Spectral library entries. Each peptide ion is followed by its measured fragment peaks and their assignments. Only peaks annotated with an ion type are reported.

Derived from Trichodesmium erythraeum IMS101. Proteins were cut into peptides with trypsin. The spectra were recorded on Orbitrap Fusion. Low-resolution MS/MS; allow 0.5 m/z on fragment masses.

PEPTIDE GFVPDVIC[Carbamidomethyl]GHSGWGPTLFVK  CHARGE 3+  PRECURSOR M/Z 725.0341
177.1 (int. 100.0) a2
205.1 (int. 93.0) b2
1091.5 (int. 37.4) y10
761.4 (int. 37.3) y7
1004.5 (int. 35.0) y9
829.9 (int. 33.2) y15(2+)
935.9 (int. 29.2) y17(2+)
704.4 (int. 28.8) y6
393.2 (int. 28.4) y3
1092.5 (int. 27.4) y10 isotope
147.1 (int. 26.3) y1
762.4 (int. 20.1) y7 isotope
1446.7 (int. 18.8) y13 isotope
887.4 (int. 17.0) y16(2+)
1445.5 (int. 16.7) y13
246.2 (int. 16.3) y2
779.9 (int. 16.3) y14(2+)
1285.6 (int. 15.9) y12
506.3 (int. 15.3) y4
585.3 (int. 14.0) b11(2+)
1228.6 (int. 13.5) y11
643.3 (int. 12.4) y12(2+)
947.5 (int. 11.5) y8
1005.6 (int. 11.4) y9 isotope
129.1 (int. 10.7) y1-H2O
615.3 (int. 10.3) b6
Certainty: 0.99

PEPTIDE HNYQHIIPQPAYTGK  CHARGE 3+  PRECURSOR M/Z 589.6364
636.3 (int. 100.0) y6
340.6 (int. 73.8) b5(2+)
680.3 (int. 72.1) b5
543.2 (int. 51.6) b4
861.4 (int. 49.3) y8
637.3 (int. 31.4) y6 isotope
681.3 (int. 24.7) b5 isotope
397.2 (int. 24.0) b3-H2O or b6(2+)
862.4 (int. 23.5) y8 isotope
793.3 (int. 22.7) b6
652.2 (int. 15.9) a5
544.2 (int. 15.6) b4 isotope
415.2 (int. 13.4) b3
383.2 (int. 13.4) y7(2+)
906.4 (int. 12.9) b7
305.2 (int. 12.7) y3
468.2 (int. 12.5) y4
974.5 (int. 11.1) y9
794.3 (int. 11.0) b6 isotope
136.1 (int. 10.4) immonium Y
747.3 (int. 9.1) y7-NH3
765.4 (int. 9.0) a6
557.2 (int. 8.2) b9-H2O(2+)
431.2 (int. 8.0) y8(2+)
204.2 (int. 7.7) y2
515.3 (int. 7.1) a4
Certainty: 0.99

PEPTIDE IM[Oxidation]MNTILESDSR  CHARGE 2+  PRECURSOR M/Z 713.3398
1165.4 (int. 100.0) y10
1166.5 (int. 76.1) y10 isotope
175.1 (int. 68.8) y1
261.1 (int. 65.2) b2
262.1 (int. 64.6) y2
819.4 (int. 54.9) y7
704.3 (int. 51.5) precursor-H2O(2+)
706.3 (int. 43.4) y6
920.3 (int. 42.2) y8
607.3 (int. 36.2) b5
Certainty: 0.98

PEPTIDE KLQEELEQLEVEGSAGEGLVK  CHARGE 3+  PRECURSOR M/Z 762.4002
246.2 (int. 100.0) y2
621.3 (int. 84.6) b10(2+)
242.1 (int. 73.0) b2
817.4 (int. 44.1) y9
998.4 (int. 42.9) b8
723.3 (int. 42.3) b6-H2O
741.3 (int. 40.5) b6
946.4 (int. 36.6) y10
482.3 (int. 34.9) b4-NH3
214.1 (int. 33.9) a2
870.4 (int. 30.8) b7
602.3 (int. 24.3) y6
523.2 (int. 24.1) y11(2+)
610.3 (int. 23.6) b5-H2O
Certainty: 0.99

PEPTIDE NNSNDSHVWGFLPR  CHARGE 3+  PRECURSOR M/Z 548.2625
775.4 (int. 100.0) y6
589.3 (int. 56.5) y5
874.4 (int. 43.1) y7
776.4 (int. 40.4) y6 isotope
590.3 (int. 22.3) y5 isotope
875.4 (int. 22.0) y7 isotope
159.1 (int. 14.6) immonium W
272.2 (int. 14.1) y2
532.3 (int. 13.8) y4
229.2 (int. 10.8) b2
212.1 (int. 9.7) b2-NH3
385.2 (int. 9.3) y3
255.2 (int. 8.6) y2-NH3
175.1 (int. 7.4) y1
1011.6 (int. 6.7) y8
201.2 (int. 6.3) a2
158.1 (int. 4.9) y1-NH3
664.3 (int. 4.4) y11(2+)
Certainty: 0.99